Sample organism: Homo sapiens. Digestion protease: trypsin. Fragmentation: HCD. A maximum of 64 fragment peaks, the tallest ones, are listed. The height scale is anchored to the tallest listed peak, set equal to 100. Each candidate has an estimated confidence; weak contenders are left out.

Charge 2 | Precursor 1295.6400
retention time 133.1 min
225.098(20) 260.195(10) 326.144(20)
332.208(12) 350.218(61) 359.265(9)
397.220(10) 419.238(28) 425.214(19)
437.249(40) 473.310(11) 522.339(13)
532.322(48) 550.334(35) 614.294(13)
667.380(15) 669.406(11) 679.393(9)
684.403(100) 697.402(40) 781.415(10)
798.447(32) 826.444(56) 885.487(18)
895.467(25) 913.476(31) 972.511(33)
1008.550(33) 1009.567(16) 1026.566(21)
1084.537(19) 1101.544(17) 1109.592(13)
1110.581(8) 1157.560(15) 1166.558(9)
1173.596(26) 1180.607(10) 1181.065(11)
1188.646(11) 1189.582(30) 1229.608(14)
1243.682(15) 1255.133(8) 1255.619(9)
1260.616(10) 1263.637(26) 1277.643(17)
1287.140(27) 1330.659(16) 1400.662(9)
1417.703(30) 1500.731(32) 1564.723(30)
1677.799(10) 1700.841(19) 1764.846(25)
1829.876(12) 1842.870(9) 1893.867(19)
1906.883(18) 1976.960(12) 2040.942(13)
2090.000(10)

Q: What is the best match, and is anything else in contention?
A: LVHSLFESIM(ox)STQESSNPNNVLK
Confidence in the match: 99%

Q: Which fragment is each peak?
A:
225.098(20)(int(HS)) 260.195(10)(y2) 326.144(20)(int(NPN))
332.208(12)(b3-H2O) 350.218(61)(b3) 359.265(9)(y3)
397.220(10)(unassigned) 419.238(28)(b4-H2O) 425.214(19)(int(PNNV))
437.249(40)(b4) 473.310(11)(y4) 522.339(13)(a5)
532.322(48)(b5-H2O) 550.334(35)(b5) 614.294(13)(unassigned)
667.380(15)(y6-NH3) 669.406(11)(a6) 679.393(9)(b6-H2O)
684.403(100)(y6) 697.402(40)(b6) 781.415(10)(y7-NH3)
798.447(32)(y7) 826.444(56)(b7) 885.487(18)(y8)
895.467(25)(b8-H2O) 913.476(31)(b8) 972.511(33)(y9)
1008.550(33)(b9-H2O) 1009.567(16)(unassigned) 1026.566(21)(b9)
1084.537(19)(y10-NH3) 1101.544(17)(y10) 1109.592(13)(b10-CH4SO)
1110.581(8)(unassigned) 1157.560(15)(y21-CH4SO++) 1166.558(9)(unassigned)
1173.596(26)(b10) 1180.607(10)(unassigned) 1181.065(11)(y21-NH3++)
1188.646(11)(unassigned) 1189.582(30)(y21++) 1229.608(14)(y11)
1243.682(15)(unassigned) 1255.133(8)(unassigned) 1255.619(9)(unassigned)
1260.616(10)(b11) 1263.637(26)(parent-CH4SO++) 1277.643(17)(unassigned)
1287.140(27)(parent-NH3++) 1330.659(16)(y12) 1400.662(9)(y13-NH3)
1417.703(30)(y13) 1500.731(32)(y14-CH4SO) 1564.723(30)(y14)
1677.799(10)(y15) 1700.841(19)(y16-CH4SO) 1764.846(25)(y16)
1829.876(12)(y17-CH4SO) 1842.870(9)(unassigned) 1893.867(19)(y17)
1906.883(18)(b17) 1976.960(12)(y18-CH4SO) 2040.942(13)(y18)
2090.000(10)(unassigned)

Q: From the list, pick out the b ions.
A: b3, b4, b5, b6, b7, b8, b9, b10, b11 and b17.

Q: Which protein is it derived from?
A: Phosphoribosylformylglycinamidine synthase (PFAS, O15067), residues 246 to 268.